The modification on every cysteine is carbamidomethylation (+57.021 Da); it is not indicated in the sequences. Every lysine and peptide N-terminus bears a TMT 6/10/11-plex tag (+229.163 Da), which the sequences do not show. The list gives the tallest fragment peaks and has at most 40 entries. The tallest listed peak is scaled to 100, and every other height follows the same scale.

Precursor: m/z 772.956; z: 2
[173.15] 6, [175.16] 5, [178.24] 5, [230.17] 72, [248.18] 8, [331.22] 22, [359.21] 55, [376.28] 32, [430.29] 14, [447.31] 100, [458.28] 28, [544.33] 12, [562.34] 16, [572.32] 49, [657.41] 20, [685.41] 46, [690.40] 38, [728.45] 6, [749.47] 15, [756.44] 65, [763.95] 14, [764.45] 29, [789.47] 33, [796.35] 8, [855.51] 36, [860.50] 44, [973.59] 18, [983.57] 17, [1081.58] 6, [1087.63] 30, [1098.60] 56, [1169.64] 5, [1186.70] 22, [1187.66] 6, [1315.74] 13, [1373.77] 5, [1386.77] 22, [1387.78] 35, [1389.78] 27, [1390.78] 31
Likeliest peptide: EVNLAVQDAK
Estimated probability: 99%
Alternative assignments: n/a
Backbone bonds with an ion: 9 of 9
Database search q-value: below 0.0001
From protein: Aldehyde dehydrogenase domain-containing protein (ALDH9A1, A0ABI7W1L9)
Location: 74-83
Neutral mass: 1543.897 Da
Residues the ladder does not order: none
Fragment annotation:
- cleaved tag, 230.17
- a1, 331.22
- b1, 359.21
- y1, 376.28
- a2, 430.29
- y2, 447.31
- b2, 458.28
- y3-H2O, 544.33
- y3, 562.34
- b3, 572.32
- a4, 657.41
- b4, 685.41
- y4, 690.40
- a5, 728.45
- b5, 756.44
- prec-H2O(2+), 763.95
- prec-NH3(2+), 764.45
- y5, 789.47
- b6, 855.51
- y6, 860.50
- y7, 973.59
- b7, 983.57
- b8-NH3, 1081.58
- y8, 1087.63
- b8, 1098.60
- b9, 1169.64
- y9, 1186.70

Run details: Sample organism: Felis catus. Recorded for this sample: material: kidney cortex. Proteins were subjected to digestion with trypsin. Recorded on Orbitrap Fusion Lumos.